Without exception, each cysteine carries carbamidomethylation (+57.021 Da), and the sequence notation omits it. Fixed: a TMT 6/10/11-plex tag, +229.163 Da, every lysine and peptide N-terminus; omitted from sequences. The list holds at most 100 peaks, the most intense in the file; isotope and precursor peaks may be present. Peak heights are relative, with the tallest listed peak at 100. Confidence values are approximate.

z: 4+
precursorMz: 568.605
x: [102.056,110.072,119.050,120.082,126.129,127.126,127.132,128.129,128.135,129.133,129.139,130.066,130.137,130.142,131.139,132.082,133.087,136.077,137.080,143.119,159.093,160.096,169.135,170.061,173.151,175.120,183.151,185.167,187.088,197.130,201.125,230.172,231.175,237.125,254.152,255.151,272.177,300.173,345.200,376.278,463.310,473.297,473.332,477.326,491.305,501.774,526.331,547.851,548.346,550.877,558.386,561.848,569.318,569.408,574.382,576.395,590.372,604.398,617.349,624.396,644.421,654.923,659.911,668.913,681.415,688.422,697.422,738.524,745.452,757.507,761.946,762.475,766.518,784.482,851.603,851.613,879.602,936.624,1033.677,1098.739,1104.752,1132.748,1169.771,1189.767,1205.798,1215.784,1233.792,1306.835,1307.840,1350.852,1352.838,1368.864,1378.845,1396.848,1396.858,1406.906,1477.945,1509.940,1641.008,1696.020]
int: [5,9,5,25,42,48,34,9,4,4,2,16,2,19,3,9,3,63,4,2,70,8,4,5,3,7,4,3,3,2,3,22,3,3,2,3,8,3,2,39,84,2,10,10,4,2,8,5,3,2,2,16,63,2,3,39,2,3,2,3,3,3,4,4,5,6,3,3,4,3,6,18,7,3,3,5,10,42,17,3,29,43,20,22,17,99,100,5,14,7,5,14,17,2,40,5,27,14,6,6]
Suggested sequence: ARPVLIGPVTYLWLSK
Conf.: 99%
Other candidates: none in contention
Modifications: only the fixed ones | Formula: C104[13C]8H181N23[15N]2O24 | Monoisotopic mass: 2270.3920 Da | Intensity explained: 69% | Bonds covered: 11 of 15 | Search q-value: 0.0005 | From protein: 5-methyltetrahydropteroyltriglutamate--homocysteine methyltransferase (metE, Q0K0V6) | Residues: 152-167 | Species: Cupriavidus necator | Observed mass: 2270.391 Da
Annotated peaks:
| m/z | ion |
|---|---|
| 376.278 | y1+ +K |
| 463.310 | y2+ +S |
| 576.395 | y3+ +L |
| 762.475 | y4+ +W |
| 766.518 | b5+ |
| 879.602 | b6+ +I |
| 936.624 | b7+ +G |
| 1033.677 | b8+ +P |
| 1132.748 | b9+ +V |
| 1233.792 | b10+ +T |
| 1396.848 | b11+ +Y |
| 1509.940 | b12+ +L |
| 1696.020 | b13+ +W |
| 558.386 | y3-H2O+ |
| 745.452 | y4-NH3+ |
| 1215.784 | b10-H2O+ |
| 1378.845 | b11-H2O+ |
| 738.524 | a5+ |
| 851.603 | a6+ |
| 1104.752 | a9+ |
| 1205.798 | a10+ |
| 1368.864 | a11+ |
| 169.135 | int PV-CO |
| 197.130 | int PV |
| 201.125 | int VT |
| 254.152 | int GPV |
| 272.177 | int LW-CO |
| 300.173 | int LW |
| 136.077 | imm Y |
| 159.093 | imm W |
| 230.172 | intact tag |
| 126.129 | reporter ion |
| 127.126 | reporter ion |
| 127.132 | reporter ion |
| 128.129 | reporter ion |
| 128.135 | reporter ion |
| 129.133 | reporter ion |
| 129.139 | reporter ion |
| 130.137 | reporter ion |
| 130.142 | reporter ion |
| 131.139 | reporter ion |
| 137.080 | imm Y 13C |
| 160.096 | imm W 13C |
| 231.175 | intact tag 13C |

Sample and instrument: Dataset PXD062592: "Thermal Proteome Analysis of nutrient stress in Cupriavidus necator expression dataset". Sample origin: Cupriavidus necator H16. Conditions of this sample: strain: H16; material: cells. Cleavage enzyme: trypsin. These spectra were measured on Q Exactive. Processing: isotope clusters collapsed and converted to charge 1; other peaks left as measured.